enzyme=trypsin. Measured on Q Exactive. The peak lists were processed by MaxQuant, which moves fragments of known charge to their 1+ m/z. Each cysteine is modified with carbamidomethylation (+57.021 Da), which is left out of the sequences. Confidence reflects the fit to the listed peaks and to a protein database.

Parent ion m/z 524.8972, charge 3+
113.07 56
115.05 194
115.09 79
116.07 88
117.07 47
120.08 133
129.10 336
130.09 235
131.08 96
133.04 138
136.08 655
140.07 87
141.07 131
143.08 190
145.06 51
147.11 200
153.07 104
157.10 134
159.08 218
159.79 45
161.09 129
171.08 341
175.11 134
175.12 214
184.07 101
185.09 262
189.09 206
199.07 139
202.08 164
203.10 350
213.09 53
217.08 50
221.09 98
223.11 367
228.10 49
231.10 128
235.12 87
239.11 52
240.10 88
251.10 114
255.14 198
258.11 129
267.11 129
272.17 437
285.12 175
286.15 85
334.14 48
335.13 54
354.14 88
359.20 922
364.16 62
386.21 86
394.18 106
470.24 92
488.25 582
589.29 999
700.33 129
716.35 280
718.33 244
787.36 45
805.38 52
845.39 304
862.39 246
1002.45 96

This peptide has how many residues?
16 residues.

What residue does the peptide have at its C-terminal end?
That is arginine (R).

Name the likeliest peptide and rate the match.
GGSTSYGTGSETESPR (99%)

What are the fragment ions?
175.12 y1 +R; 272.17 y2 +P; 359.20 y3 +S; 488.25 y4 +E; 589.29 y5 +T; 718.33 y6 +E; 805.38 y7 +S; 862.39 y8 +G; 115.05 b2 +GG; 202.08 b3 +S; 255.14 y2-NH3; 470.24 y4-H2O; 286.15 y5-H2O 2+; 700.33 y6-H2O; 787.36 y7-H2O; 394.18 y7-H2O 2+; 1002.45 y10-H2O; 184.07 b3-H2O; 285.12 b4-H2O; 117.07 GS-CO internal; 131.08 GT-CO internal; 141.07 GT-H2O internal; 145.06 GS internal; 157.10 SP-CO internal; 159.08 GT internal; 161.09 ST-CO internal; 171.08 ST-H2O internal; 185.09 SP internal; 189.09 ST internal; 199.07 SE-H2O internal; 203.10 ET-CO internal; 213.09 ET-H2O internal; 217.08 SE internal; 221.09 YG internal; 223.11 SY-CO internal; 231.10 ET internal; 251.10 SY internal; 136.08 Y immonium

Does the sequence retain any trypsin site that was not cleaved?
Count: 0.

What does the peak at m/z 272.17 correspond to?
m/z 272.17 is y2: the last 2 residues (PR), charge 1+.

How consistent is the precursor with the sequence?
Compared with the calculated m/z (524.8973), the error amounts to -0.1 ppm.